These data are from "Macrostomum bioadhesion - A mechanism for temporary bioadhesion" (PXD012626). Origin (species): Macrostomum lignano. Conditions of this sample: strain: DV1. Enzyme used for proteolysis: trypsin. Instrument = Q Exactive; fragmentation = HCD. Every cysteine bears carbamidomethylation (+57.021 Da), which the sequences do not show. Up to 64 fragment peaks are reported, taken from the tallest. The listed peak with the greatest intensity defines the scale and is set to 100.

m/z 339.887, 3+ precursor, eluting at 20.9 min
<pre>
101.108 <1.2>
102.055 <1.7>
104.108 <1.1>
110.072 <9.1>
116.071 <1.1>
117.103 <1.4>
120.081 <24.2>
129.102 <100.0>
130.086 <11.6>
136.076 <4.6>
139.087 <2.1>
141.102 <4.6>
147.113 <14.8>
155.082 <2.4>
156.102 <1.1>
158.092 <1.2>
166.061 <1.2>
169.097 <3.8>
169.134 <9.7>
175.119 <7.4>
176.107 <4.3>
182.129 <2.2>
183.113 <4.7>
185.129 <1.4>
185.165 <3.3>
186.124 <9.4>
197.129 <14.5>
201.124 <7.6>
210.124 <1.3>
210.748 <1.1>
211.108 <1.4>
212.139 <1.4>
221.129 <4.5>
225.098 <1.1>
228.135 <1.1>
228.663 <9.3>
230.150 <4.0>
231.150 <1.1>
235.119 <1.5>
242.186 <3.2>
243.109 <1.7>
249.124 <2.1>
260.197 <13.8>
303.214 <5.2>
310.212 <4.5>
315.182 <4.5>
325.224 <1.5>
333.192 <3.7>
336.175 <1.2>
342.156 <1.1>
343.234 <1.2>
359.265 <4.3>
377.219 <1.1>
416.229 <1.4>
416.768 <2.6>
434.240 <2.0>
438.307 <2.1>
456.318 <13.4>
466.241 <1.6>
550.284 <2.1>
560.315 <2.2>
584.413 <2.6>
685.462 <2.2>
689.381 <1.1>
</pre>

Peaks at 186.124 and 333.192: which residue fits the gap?
Subtraction gives 147.068, which matches the residue mass of phenylalanine (F) (147.068).

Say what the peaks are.
- 147.11: y1
- 260.20: y2
- 359.27: y3
- 456.32: y4
- 228.66: y4++
- 584.41: y5
- 685.46: y6
- 343.23: y6++
- 416.77: y7++
- 186.12: b2
- 333.19: b3
- 434.24: b4
- 129.10: y1-H2O
- 130.09: y1-NH3
- 242.19: y2-H2O
- 438.31: y4-H2O
- 169.10: b2-NH3
- 315.18: b3-H2O
- 158.09: b3-H2O++
- 416.23: b4-H2O
- 310.21: int. PVL
- 325.22: int. KPV
- 377.22: int. KFT
- 101.11: imm. K
- 120.08: imm. F

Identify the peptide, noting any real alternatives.
GKFTKPVLK, 0.99

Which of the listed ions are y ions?
y1, y2, y3, y4, y5, y6 and y7.